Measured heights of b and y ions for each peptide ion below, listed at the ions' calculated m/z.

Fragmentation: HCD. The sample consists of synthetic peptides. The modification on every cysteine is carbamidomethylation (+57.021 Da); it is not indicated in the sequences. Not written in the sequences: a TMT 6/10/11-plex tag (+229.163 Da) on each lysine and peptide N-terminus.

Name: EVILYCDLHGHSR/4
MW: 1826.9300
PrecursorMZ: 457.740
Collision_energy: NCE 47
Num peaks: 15
175.1190 140 y(1)
262.1510 60 y(2)
297.1488 100 y(5)++
353.6908 10 y(6)++
359.2128 999 b(1)
399.2099 60 y(3)
456.2314 270 y(4)
458.2812 619 b(2)
491.2196 10 y(8)++
571.3653 170 b(3)
593.2903 100 y(5)
684.4493 20 b(4)
706.3743 50 y(6)
821.4012 30 y(7)
981.4319 20 y(8)

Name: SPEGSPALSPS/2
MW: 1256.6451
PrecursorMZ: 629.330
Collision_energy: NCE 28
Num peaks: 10
203.1026 999 y(2)
290.1347 270 y(3)
317.2022 30 b(1)
543.2976 30 b(3)
571.3086 30 y(6)
600.3190 20 b(4)
687.3511 220 b(5)
855.4410 280 b(7)
968.5250 280 b(8)
1055.5570 519 b(9)

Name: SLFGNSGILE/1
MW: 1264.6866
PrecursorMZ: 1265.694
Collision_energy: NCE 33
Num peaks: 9
317.2022 400 b(1)
430.2863 659 b(2)
577.3547 569 b(3)
634.3762 430 b(4)
748.4191 719 b(5)
835.4511 440 b(6)
892.4726 999 b(7)
1005.5566 959 b(8)
1118.6407 529 b(9)